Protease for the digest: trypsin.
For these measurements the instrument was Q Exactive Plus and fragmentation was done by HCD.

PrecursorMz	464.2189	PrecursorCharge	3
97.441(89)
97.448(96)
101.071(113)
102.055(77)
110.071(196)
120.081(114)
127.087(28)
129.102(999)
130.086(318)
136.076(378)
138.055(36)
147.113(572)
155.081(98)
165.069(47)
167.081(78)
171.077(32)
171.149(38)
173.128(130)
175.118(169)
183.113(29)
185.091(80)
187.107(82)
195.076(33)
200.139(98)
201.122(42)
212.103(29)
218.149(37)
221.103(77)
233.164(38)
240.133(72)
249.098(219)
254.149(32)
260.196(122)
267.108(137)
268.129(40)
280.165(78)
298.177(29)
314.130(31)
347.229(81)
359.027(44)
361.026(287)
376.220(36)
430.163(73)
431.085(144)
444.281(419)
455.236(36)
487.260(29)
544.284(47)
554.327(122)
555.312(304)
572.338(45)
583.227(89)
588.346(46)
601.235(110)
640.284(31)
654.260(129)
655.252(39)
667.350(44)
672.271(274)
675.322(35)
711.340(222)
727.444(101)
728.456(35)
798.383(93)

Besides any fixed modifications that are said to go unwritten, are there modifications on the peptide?
Yes (oxidation on M7).

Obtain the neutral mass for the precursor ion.
It comes to 1389.635 Da, via (m/z − 1.00728) × 3.

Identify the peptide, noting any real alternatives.
1. EHYGNAM[Oxidation]QPSIK (0.99)

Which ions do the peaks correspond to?
y(1) (147.113), y(2) (260.196), y(3) (347.229), y(4) (444.281), y(5) (572.338), b(2) (267.108), b(5) (601.235), b(6) (672.271), y(1)-H2O (129.102), y(1)-NH3 (130.086), y(5)-H2O (554.327), y(5)-NH3 (555.312), b(2)-H2O (249.098), b(5)-H2O (583.227), b(6)-H2O (654.260), b(6)-NH3 (655.252), a(1) (102.055), internal PS-H2O (167.081), internal SI-CO (173.128), internal SI-H2O (183.113), internal PS (185.091), internal SI (201.122), internal PSI-H2O (280.165), internal PSI (298.177), imm(Q) (101.071), imm(H) (110.071), imm(Y) (136.076)

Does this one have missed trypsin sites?
Missed cleavages: none.